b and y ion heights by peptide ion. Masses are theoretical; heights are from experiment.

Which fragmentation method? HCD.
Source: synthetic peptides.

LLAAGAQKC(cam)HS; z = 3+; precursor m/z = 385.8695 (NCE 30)
106.050 Th, 10 "y1+"
227.175 Th, 21 "b2+"
243.109 Th, 19 "y2+"
330.150 Th, 5 "y5++"
365.669 Th, 18 "y6++"
394.179 Th, 64 "y7++"
403.139 Th, 27 "y3+"
429.698 Th, 76 "y8++"
465.217 Th, 100 "y9++"
521.759 Th, 25 "y10++"
531.234 Th, 29 "y4+"
659.293 Th, 19 "y5+"
730.330 Th, 12 "y6+"
787.352 Th, 46 "y7+"
858.389 Th, 27 "y8+"
929.426 Th, 7 "y9+"

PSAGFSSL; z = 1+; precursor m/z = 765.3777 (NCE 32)
185.092 Th, 38 "b2+"
219.134 Th, 18 "y2+"
256.129 Th, 49 "b3+"
306.166 Th, 23 "y3+"
313.151 Th, 100 "b4+"
453.234 Th, 8 "y4+"
460.219 Th, 58 "b5+"
510.256 Th, 9 "y5+"
547.251 Th, 44 "b6+"
581.293 Th, 17 "y6+"
634.283 Th, 21 "b7+"

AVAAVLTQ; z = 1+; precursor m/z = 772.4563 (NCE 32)
147.076 Th, 14 "y1+"
171.113 Th, 11 "b2+"
242.150 Th, 55 "b3+"
248.124 Th, 22 "y2+"
313.187 Th, 100 "b4+"
361.208 Th, 7 "y3+"
412.255 Th, 39 "b5+"
460.277 Th, 3 "y4+"
525.340 Th, 6 "b6+"
626.387 Th, 3 "b7+"

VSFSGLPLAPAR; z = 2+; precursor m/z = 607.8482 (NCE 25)
187.108 Th, 4 "b2+"
312.695 Th, 4 "y6++"
343.209 Th, 9 "y3+"
414.246 Th, 3 "y4+"
421.208 Th, 3 "b4+"
478.230 Th, 2 "b5+"
514.798 Th, 5 "y10++"
527.330 Th, 2 "y5+"
558.314 Th, 1 "y11++"
591.314 Th, 9 "b6+"
624.383 Th, 100 "y6+"
737.467 Th, 6 "y7+"
794.488 Th, 15 "y8+"
872.488 Th, 1 "b9+"
881.520 Th, 16 "y9+"
1028.589 Th, 7 "y10+"
1115.621 Th, 3 "y11+"